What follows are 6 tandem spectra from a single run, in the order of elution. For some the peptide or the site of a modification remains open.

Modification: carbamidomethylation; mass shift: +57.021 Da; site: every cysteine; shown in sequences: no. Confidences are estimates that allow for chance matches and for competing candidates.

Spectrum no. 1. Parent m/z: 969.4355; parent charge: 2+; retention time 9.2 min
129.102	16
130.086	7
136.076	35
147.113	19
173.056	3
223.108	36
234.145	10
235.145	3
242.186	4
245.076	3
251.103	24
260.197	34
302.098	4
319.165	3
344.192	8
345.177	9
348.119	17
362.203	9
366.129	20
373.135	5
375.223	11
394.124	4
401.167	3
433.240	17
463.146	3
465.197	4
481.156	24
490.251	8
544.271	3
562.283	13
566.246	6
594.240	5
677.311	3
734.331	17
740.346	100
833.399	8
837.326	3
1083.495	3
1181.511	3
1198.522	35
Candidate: no reliable match

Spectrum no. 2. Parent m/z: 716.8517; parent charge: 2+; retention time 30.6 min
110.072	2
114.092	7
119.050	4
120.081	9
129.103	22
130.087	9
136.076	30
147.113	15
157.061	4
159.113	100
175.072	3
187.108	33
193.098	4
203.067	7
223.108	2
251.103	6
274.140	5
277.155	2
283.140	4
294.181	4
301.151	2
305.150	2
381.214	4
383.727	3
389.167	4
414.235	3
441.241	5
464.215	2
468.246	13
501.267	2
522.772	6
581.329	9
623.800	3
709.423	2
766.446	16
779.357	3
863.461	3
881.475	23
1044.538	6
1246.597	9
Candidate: SVSDYDGKLSSFK
Match probability: 99%
Fragment assignments: 147.11 -> y1, 294.18 -> y2, 381.21 -> y3, 468.25 -> y4, 581.33 -> y5, 709.42 -> y6, 766.45 -> y7, 383.73 -> y7^2+, 881.48 -> y8, 441.24 -> y8^2+, 1044.54 -> y9, 522.77 -> y9^2+, 1246.60 -> y11, 623.80 -> y11^2+, 187.11 -> b2, 274.14 -> b3, 389.17 -> b4, 129.10 -> y1-18, 130.09 -> y1-17, 277.16 -> y2-17, 863.46 -> y8-18, 159.11 -> a2, 157.06 -> internal SS-18, 175.07 -> internal SS, 203.07 -> internal SD, 301.15 -> internal DGK, 414.24 -> internal DGKL, 464.22 -> internal YDGK, 120.08 -> imm F, 136.08 -> imm Y

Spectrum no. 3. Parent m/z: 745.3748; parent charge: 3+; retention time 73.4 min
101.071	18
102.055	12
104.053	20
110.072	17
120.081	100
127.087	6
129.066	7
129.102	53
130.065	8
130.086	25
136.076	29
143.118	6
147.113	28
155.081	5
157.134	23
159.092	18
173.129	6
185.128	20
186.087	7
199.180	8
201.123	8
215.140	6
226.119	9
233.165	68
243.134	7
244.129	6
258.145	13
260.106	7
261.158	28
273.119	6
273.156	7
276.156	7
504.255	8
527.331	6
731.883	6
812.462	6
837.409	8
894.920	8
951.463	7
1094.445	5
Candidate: no peptide assigned

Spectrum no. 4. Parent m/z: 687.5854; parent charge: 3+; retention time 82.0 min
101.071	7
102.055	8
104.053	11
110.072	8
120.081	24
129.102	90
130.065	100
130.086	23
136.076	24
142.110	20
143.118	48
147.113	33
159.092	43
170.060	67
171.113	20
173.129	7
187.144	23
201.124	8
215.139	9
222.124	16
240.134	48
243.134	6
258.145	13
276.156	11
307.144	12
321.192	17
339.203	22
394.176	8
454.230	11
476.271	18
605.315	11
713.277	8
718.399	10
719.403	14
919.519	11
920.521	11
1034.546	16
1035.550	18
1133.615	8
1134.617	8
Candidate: unknown

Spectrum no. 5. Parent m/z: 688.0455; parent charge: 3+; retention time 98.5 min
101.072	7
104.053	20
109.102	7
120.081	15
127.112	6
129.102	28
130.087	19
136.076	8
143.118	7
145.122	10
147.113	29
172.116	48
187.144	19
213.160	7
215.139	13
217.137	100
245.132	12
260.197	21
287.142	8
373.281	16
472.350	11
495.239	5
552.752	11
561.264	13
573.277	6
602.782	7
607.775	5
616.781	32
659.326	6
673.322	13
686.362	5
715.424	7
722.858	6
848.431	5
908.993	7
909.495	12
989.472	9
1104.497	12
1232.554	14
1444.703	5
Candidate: no confident match

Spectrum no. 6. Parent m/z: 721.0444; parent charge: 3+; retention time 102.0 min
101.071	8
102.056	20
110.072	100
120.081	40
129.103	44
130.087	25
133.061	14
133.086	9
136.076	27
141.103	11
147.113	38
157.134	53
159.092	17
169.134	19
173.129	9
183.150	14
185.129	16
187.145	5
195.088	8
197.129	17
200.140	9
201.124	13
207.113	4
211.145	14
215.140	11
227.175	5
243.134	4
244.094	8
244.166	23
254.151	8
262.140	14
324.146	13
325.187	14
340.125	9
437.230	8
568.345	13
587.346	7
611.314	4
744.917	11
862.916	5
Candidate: ALENNMSLDEIVRLTSIDK
Match probability: 90%
Fragment assignments: 147.11 -> y1, 262.14 -> y2, 587.35 -> y10^2+, 744.92 -> y13^2+, 185.13 -> b2, 129.10 -> y1-18, 130.09 -> y1-17, 157.13 -> a2, 102.06 -> imm E

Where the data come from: Sample origin: Mus musculus. Sample conditions: fraction: SAX fraction pH 3. Peptides were generated by digestion with trypsin. Fragment ions were generated by HCD.